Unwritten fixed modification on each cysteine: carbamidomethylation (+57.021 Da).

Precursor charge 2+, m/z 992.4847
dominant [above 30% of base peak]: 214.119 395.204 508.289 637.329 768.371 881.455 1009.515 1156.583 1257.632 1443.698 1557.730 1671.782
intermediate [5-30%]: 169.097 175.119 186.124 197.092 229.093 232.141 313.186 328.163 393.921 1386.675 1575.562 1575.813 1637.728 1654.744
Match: VNVNNGETFQLMELYGR 0.99
PTMs: none
Calculated mass: 1982.9520 Da
Intensity explained: 91%
Backbone bonds with an ion: 15 of 16
Protein: Alpha-2u globulin (Obp3, Q63213)
Species: Rattus norvegicus
Precursor neutral mass: 1982.955 Da
Cleavage: one end was not made by the enzyme
Ion assignments: 175.119 (y1) | 186.124 (a2) | 197.092 (b2-NH3) | 214.119 (b2) | 229.093 (internal NN) | 232.141 (y2) | 313.186 (b3) | 328.163 (internal NVN) | 395.204 (y3) | 508.289 (y4) | 637.329 (y5) | 768.371 (y6) | 881.455 (y7) | 1009.515 (y8) | 1156.583 (y9) | 1257.632 (y10) | 1386.675 (y11) | 1443.698 (y12) | 1557.730 (y13) | 1654.744 (y14-NH3) | 1671.782 (y14)

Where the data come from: Sample species: Rattus norvegicus. Scent marks, urine or clitoral gland extracts diluted in 25 mM ammonium bicarbonate, in-solution trypsin digestion; nanoLC C18 (50 cm) 3-40% acetonitrile gradient, Q Exactive or Q Exactive HF, DDA top-10 HCD, label-free quantification. Sample conditions: method: nanoLC-MS/MS, data-dependent acquisition, label-free. The digestion used trypsin.